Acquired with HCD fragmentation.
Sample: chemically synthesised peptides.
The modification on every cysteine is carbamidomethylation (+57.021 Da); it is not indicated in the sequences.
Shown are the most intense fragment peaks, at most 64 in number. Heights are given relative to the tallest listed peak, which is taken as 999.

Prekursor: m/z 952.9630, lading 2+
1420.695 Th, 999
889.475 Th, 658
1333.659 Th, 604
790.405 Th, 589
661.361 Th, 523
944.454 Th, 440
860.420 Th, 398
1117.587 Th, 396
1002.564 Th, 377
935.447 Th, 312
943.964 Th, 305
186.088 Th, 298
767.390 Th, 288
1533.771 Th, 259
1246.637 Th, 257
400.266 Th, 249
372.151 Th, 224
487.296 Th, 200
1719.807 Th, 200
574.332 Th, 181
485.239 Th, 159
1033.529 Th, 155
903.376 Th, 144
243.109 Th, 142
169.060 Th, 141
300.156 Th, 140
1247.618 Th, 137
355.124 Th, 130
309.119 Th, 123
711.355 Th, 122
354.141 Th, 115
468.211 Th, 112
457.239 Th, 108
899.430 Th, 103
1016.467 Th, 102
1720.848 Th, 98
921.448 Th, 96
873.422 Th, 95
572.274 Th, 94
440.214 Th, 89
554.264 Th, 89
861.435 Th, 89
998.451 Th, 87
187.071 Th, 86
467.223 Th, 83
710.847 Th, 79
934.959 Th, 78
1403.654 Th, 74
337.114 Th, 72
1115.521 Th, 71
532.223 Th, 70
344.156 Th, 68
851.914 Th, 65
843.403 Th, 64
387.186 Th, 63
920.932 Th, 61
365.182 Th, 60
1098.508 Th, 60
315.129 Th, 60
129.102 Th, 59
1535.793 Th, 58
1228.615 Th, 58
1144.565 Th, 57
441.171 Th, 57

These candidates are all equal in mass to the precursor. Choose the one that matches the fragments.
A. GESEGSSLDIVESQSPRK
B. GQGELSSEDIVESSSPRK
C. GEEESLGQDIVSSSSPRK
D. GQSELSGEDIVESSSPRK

Candidate B.

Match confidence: very high
Ions assigned: 129.102 is y1-H2O; 169.060 is b2-NH3; 186.088 is b2; 187.071 is GE internal; 243.109 is b3; 300.156 is GEL internal; 315.129 is QGE internal; 344.156 is a4; 354.141 is b4-H2O; 355.124 is b4-NH3; 372.151 is b4; 387.186 is GELS internal; 400.266 is y3; 457.239 is a5; 467.223 is b5-H2O; 468.211 is b5-NH3; 485.239 is b5; 487.296 is y4; 554.264 is b6-H2O; 572.274 is b6; 574.332 is y5; 661.361 is y6; 710.847 is y13(2+); 711.355 is y13(2+)+i; 767.390 is y14(2+); 790.405 is y7; 851.914 is y16-NH3(2+); 860.420 is y16(2+); 889.475 is y8; 903.376 is b9; 943.964 is prec-H2O(2+); 944.454 is prec-NH3(2+); 998.451 is b10-H2O; 1002.564 is y9; 1016.467 is b10; 1098.508 is b11-NH3; 1115.521 is b11; 1117.587 is y10; 1228.615 is y11-H2O; 1246.637 is y11; 1333.659 is y12; 1403.654 is y13-NH3; 1420.695 is y13; 1533.771 is y14